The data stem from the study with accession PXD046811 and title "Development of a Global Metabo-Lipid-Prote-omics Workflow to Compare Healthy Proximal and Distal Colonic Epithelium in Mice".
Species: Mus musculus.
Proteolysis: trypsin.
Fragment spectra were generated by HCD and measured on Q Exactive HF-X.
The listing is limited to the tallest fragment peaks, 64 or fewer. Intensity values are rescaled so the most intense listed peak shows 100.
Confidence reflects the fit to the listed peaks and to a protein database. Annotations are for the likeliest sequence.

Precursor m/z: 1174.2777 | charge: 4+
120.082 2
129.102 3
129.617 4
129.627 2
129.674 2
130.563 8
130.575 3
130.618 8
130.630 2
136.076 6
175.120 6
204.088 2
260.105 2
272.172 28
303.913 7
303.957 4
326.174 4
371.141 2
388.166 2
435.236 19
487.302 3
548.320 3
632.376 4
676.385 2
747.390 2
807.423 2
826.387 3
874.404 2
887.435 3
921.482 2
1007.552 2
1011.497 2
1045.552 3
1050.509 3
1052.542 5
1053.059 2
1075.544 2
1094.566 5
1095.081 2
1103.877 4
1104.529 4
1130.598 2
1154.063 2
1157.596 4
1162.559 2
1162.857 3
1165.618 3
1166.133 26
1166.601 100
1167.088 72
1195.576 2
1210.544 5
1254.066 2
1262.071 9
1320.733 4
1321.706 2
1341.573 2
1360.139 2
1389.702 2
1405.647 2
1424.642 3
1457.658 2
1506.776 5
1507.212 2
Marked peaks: {"F immonium": 120.082, "Y immonium": 136.076, "y1": 175.120, "y2": 272.172, "internal PVE": 326.174, "y3": 435.236, "y4": 548.320, "y5": 676.385, "y6": 807.423, "y8": 1050.509, "y9": 1210.544, "b20 2+": 1262.071, "y10": 1341.573, "b22 2+": 1360.139, "b23 2+": 1424.642}
Best hit: VFEEIQKIEDNEFHYQEQTDPVEYVENMC[+57.0215]ENMQLYPR, 0.90
Modified residues: carbamidomethylation on C29
Intensity explained: 22%
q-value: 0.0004
Order taken from the database: V1-D20, P21-V22, Y24-N27, E30-N31